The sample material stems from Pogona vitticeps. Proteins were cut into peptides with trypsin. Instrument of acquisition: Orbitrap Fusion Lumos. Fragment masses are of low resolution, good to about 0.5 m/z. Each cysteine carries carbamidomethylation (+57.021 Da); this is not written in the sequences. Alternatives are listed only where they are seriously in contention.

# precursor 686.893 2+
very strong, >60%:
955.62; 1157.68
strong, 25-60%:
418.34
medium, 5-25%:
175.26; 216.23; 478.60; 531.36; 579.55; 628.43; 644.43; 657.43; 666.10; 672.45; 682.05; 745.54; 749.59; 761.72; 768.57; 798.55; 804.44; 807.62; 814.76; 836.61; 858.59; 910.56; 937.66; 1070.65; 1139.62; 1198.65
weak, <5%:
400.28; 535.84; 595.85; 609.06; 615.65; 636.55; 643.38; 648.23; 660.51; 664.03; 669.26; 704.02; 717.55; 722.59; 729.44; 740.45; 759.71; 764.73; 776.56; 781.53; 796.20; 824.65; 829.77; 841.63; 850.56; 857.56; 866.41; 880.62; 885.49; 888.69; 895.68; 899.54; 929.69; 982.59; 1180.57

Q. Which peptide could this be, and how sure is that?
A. SKSDPITLLKDR [99%]

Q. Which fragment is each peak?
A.
| m/z | ion |
|---|---|
| 175.26 | y1+ |
| 216.23 | b2+ |
| 418.34 | y3+ or b4+ |
| 478.60 | y8++ or b9++ |
| 531.36 | y4+ |
| 535.84 | y9++ |
| 579.55 | y10++ |
| 628.43 | b6+ |
| 644.43 | y5+ |
| 729.44 | b7+ |
| 745.54 | y6+ |
| 841.63 | y7-NH3+ |
| 858.59 | y7+ |
| 937.66 | y8-H2O+ or b9-H2O+ |
| 955.62 | y8+ |
| 1070.65 | y9+ |
| 1139.62 | y10-H2O+ |
| 1157.68 | y10+ |
| 1198.65 | b11+ |

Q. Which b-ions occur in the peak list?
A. b2, b6, b7 and b11.